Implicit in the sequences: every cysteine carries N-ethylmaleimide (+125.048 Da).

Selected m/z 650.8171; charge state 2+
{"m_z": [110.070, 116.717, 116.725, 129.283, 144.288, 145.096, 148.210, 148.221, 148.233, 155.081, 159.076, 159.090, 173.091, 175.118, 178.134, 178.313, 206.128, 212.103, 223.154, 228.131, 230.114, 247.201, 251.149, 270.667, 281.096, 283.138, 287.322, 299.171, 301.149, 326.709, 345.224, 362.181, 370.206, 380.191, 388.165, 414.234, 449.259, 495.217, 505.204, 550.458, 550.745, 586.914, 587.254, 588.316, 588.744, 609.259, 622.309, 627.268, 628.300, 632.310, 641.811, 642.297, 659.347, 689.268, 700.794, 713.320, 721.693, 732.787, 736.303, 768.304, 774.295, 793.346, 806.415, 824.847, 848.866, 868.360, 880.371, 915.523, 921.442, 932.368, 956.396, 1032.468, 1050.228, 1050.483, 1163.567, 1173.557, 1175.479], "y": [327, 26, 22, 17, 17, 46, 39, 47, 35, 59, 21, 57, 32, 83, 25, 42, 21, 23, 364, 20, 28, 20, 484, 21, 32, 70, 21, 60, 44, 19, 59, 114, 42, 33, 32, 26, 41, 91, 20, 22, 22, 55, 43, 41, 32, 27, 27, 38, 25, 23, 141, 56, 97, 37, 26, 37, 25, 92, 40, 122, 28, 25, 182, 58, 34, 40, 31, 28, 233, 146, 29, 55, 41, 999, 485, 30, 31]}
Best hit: HLEDFANEGLR
Posterior probability: 0.99
Other possibilities: none
PTMs: none | Monoisotopic mass: 1299.6208 Da | Mass error: -0.9 ppm | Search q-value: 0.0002 | Observed mass: 1299.620 Da | Residues the ladder does not order: N7-E8, G9-L10
Peak identities: y9 = 1050.483, y10 = 1163.567, b2 = 251.149, a2 = 223.154, H immonium = 110.070, y8 = 921.442, y7 = 806.415, prec-H2O(2+) = 641.811, b3-H2O = 362.181, y6 = 659.347, b4 = 495.217, y1 = 175.118, y3 = 345.224, b5 = 642.297, y9-H2O = 1032.468, y5 = 588.316, b6 = 713.320, b3 = 380.191, b8 = 956.396
Likely co-fragmented peptide: ATQLASSDGWGTM[+15.9949]CSHR (3+, m/z 650.28): b2 = 173.091, b3 = 301.149, b4 = 414.234, y4 = 627.268, y5 = 774.295, y7 = 932.368

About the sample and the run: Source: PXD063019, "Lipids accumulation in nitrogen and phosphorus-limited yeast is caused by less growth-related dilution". The study's record names Yarrowia lipolytica and Rhodotorula toruloides. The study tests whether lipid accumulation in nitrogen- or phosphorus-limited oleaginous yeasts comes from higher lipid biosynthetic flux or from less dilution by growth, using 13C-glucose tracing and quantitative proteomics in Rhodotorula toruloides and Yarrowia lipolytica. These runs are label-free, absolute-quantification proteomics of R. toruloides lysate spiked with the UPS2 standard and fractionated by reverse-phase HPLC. Conditions of this sample: strain: IFO0880; material: cells; method: label-free data-dependent acquisition, Orbitrap Fusion Lumos. Proteins were subjected to digestion with trypsin. The peptide ions were fragmented by HCD.